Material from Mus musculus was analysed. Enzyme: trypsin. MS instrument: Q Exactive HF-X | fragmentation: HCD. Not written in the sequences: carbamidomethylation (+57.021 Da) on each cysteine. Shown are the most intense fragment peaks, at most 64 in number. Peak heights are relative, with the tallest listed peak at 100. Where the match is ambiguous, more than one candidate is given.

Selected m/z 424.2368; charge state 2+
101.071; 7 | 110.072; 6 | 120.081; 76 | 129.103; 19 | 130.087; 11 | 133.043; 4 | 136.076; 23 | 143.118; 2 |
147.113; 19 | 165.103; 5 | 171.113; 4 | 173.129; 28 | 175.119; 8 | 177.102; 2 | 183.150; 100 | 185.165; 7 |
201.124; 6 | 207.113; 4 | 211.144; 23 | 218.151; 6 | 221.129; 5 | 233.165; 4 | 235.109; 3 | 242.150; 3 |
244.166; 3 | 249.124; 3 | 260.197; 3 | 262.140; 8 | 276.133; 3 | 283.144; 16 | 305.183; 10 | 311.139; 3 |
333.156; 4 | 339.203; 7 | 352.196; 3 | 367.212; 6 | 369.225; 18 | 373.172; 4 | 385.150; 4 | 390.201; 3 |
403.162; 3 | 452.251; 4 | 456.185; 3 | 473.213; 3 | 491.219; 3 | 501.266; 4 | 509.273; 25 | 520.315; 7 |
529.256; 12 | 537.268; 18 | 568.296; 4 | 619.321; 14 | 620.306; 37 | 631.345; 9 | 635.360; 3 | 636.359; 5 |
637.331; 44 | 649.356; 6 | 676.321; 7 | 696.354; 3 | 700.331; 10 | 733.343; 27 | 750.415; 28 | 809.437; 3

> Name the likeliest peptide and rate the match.
PIQGFSAK (98%)

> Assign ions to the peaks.
147.113 → y1
218.151 → y2
305.183 → y3
452.251 → y4
509.273 → y5
637.331 → y6
750.415 → y7
211.144 → b2
339.203 → b3
129.103 → y1-H2O
130.087 → y1-NH3
201.124 → y2-NH3
619.321 → y6-H2O
620.306 → y6-NH3
183.150 → a2
207.113 → FS-CO internal
235.109 → FS internal
242.150 → IQ internal
333.156 → QGF internal
101.071 → imm(Q)
120.081 → imm(F)

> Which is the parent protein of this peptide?
Cytochrome c oxidase subunit 4 isoform 1, mitochondrial (Cox4i1, P19783), residues 152 to 159.

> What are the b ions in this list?
b2 and b3.

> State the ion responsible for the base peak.
m/z 183.150 is identified as a2, representing the first 2 residues (PI), charge 1+, minus CO.